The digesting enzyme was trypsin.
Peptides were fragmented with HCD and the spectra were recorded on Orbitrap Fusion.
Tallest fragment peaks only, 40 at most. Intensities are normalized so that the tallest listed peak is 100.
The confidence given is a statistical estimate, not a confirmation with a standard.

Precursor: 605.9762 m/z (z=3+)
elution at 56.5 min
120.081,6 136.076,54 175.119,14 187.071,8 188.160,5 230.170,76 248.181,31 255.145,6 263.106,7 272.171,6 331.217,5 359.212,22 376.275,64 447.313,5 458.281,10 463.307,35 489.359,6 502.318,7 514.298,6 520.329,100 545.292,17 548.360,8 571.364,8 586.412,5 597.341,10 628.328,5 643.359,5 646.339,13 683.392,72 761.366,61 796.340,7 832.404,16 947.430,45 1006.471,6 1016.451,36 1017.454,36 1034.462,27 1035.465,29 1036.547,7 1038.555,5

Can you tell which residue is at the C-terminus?
The residue is lysine (K).

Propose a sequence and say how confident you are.
  [TMT6plex]-EWTDADSVYGSK[TMT6plex] [confident]

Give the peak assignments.
ion	m/z
y3+	520.329
cleaved tag	230.170
y4+	683.392
y1+	376.275
b4+	761.366
Imm-Y	136.076
b6+	947.430
b7-H2O+ isotope	1017.454
b7-H2O+	1016.451
y2+	463.307
b7+ isotope	1035.465
b7+	1034.462
b1+	359.212
b2+	545.292
b5+	832.404
b3+	646.339
internal-DA	187.071
y3-H2O+	502.318
a7+	1006.471
a1+	331.217
b3-H2O+	628.328

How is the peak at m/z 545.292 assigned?
That's b2+ at m/z 545.292, in other words the first 2 residues (EW), charge 1+.